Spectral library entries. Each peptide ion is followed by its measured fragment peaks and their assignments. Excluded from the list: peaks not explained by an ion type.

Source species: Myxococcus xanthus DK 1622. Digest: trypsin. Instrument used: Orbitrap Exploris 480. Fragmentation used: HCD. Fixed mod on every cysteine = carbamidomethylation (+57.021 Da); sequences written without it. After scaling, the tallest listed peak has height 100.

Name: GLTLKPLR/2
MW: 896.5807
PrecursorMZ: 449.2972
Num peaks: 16
254.150 24 b3-H2O
257.180 4 y4²⁺
272.161 42 b3
288.204 4 y2
313.722 7 y5²⁺
339.241 10 internal-LKP
355.242 8 y6-H2O²⁺
364.245 72 y6²⁺
367.238 12 b4-H2O
368.233 10 y3-NH3
385.256 100 y3
420.787 8 y7²⁺
440.293 40 parent-H2O²⁺
513.351 72 y4
626.437 54 y5
727.483 73 y6
Match probability: 99%